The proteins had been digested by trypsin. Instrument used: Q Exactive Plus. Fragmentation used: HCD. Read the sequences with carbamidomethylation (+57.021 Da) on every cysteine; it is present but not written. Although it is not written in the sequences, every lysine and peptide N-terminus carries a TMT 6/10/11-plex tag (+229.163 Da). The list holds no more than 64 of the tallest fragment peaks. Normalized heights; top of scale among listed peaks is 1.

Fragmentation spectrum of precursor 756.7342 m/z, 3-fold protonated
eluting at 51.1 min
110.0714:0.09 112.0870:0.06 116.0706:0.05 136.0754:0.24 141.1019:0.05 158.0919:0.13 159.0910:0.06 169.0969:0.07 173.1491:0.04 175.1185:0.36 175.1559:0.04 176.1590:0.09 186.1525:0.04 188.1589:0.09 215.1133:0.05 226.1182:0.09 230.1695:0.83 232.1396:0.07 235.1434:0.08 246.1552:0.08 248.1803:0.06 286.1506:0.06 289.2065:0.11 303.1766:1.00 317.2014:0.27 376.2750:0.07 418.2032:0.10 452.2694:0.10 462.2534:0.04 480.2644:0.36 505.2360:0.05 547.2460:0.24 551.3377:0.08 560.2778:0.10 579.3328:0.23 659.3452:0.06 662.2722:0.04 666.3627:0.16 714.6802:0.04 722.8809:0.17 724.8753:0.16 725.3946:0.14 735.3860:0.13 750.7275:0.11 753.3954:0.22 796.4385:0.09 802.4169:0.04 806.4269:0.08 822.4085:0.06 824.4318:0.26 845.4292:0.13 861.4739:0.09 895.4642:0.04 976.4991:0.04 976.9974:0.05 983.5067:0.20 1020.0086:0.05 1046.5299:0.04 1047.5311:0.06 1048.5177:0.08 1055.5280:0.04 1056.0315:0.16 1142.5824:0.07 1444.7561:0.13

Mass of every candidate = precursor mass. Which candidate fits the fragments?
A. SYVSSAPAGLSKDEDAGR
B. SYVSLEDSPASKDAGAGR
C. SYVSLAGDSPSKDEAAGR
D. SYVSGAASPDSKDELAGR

The answer is SYVSSAPAGLSKDEDAGR, option A. In terms of matched b and y ions, the counts are 19 for A, 12 for B, 11 for C and 11 for D.

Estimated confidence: confident
Labelled peaks:
mz,ion
175.1185,y(1)
232.1396,y(2)
303.1766,y(3)
418.2032,y(4)
547.2460,y(5)
662.2722,y(6)
1444.7561,y(12)
722.8809,y(12)++
845.4292,y(15)++
976.4991,y(17)++
317.2014,b(1)
480.2644,b(2)
579.3328,b(3)
666.3627,b(4)
753.3954,b(5)
824.4318,b(6)
861.4739,b(13)++
983.5067,b(15)++
1047.5311,b(17)++
158.0919,y(1)-NH3
215.1133,y(2)-NH3
286.1506,y(3)-NH3
462.2534,b(2)-H2O
735.3860,b(5)-H2O
806.4269,b(6)-H2O
289.2065,a(1)
452.2694,a(2)
551.3377,a(3)
796.4385,a(6)
750.7275,prec-H2O+++
141.1019,internal-AP-CO
169.0969,internal-AP
226.1182,internal-PAG
112.0870,R-NH3 immonium
136.0754,Y immonium
230.1695,tag ion
976.9974,y(17)++ 13C